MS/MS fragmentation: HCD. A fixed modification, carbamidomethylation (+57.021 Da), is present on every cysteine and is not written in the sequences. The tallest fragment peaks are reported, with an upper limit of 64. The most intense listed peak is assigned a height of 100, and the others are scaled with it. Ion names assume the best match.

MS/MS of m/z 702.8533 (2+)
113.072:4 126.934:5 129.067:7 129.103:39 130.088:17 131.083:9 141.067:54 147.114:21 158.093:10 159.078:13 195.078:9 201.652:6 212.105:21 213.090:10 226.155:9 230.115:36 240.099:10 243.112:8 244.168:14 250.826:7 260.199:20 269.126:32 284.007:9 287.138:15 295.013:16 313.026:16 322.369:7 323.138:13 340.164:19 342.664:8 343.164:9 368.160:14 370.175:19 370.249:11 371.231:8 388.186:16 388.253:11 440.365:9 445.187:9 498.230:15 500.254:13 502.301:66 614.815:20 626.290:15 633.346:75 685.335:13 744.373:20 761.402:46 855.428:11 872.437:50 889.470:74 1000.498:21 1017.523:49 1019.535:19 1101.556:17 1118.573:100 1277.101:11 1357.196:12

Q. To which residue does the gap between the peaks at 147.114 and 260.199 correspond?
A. Gap of 113.085 observed, consistent with residue mass 113.084 for leucine or isoleucine (L/I).

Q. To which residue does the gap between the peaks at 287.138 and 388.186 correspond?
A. That is a gap of 101.048, so it matches threonine (T) (residue mass 101.048).

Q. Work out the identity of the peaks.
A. 1118.573 is y9; 633.346 is y5; 889.470 is y7; 502.301 is y4; 141.067 is b2-H2O; 872.437 is y7-NH3; 1017.523 is y8; 761.402 is y6; 129.103 is y1-H2O; 230.115 is TQ internal; 269.126 is b3-H2O; 212.105 is TQ-H2O internal; 147.114 is y1; 1000.498 is y8-NH3; 260.199 is y2; 744.373 is y6-NH3; 614.815 is y10-H2O(2+); 370.175 is b4-H2O; 130.088 is y1-NH3; 1101.556 is y9-NH3; 388.186 is b4; 498.230 is b5-H2O; 287.138 is b3; 626.290 is b6-H2O; 159.078 is b2; 370.249 is y3-H2O; 131.083 is a2; 371.231 is y3-NH3; 243.112 is NQ internal

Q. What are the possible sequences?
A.
- GTQTQQQMNQLK: 0.99

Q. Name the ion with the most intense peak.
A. m/z 1118.573 is due to y9, that is, the last 9 residues (TQQQMNQLK), charge 1+.

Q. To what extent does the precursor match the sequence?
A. Taking 702.8486 as the calculated m/z, the error equals +6.6 ppm.